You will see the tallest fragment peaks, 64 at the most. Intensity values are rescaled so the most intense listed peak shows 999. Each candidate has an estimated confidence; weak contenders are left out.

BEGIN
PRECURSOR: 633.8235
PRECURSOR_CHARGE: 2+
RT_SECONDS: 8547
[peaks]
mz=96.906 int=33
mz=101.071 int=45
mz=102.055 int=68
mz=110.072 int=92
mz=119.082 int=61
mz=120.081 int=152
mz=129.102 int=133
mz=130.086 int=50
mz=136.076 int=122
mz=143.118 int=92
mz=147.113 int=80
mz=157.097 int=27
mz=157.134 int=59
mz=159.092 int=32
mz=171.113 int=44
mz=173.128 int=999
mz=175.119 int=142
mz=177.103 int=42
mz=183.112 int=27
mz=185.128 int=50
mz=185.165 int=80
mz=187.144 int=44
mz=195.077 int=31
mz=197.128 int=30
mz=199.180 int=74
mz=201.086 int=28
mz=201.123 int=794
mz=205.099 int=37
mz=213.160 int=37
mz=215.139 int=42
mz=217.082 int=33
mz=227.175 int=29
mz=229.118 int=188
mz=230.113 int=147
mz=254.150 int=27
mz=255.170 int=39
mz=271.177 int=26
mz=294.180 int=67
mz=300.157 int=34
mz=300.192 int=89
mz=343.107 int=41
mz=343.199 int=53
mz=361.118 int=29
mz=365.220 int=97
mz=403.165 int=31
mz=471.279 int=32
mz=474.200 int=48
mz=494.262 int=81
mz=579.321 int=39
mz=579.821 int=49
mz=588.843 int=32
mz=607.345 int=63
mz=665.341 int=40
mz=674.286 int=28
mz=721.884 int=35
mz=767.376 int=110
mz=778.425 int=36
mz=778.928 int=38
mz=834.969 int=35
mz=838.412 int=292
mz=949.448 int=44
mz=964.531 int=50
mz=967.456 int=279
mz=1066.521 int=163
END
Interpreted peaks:
173.128 → a2
201.123 → b2
838.412 → y7
967.456 → y8
229.118 → int(VE)
1066.521 → y9
120.081 → imm(F)
129.102 → y1-18
767.376 → y6
365.220 → y3
300.192 → b3
494.262 → y4
147.113 → y1
185.165 → int(LV-28)
102.055 → imm(E)
294.180 → y2
607.345 → y5
130.086 → y1-17
474.200 → int(EAC[Carbamidomethyl]L)
949.448 → y8-18
343.107 → int(EAC[Carbamidomethyl]-18)
213.160 → int(LV)
300.157 → int(VEA)
403.165 → int(C[Carbamidomethyl]LE)
361.118 → int(EAC[Carbamidomethyl])
201.086 → int(EA)
183.112 → b2-18
Candidates, best first:
* SLVEAC[Carbamidomethyl]LEAFK: 99%
Modified residues: carbamidomethylation on C6
Elemental formula: C56H91N13O18S
Precursor mass error: -0.1 ppm
Backbone bonds with an ion: 9 of 10
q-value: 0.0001
Measured neutral mass: 1265.632 Da
Order taken from the database: S1-L2

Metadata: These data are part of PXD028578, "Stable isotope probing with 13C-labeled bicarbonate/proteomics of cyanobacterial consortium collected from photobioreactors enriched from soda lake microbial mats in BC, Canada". Sample details: organism: cyanobacterial consortium (Candidatus Phormidium alkaliphilum with heterotrophic bacteria); material: cell pellet; treatment: 13C-bicarbonate (2% 13C); setting: stirred photobioreactor, 16:8 h light:dark. Digested with trypsin. These are HCD spectra acquired on Q Exactive.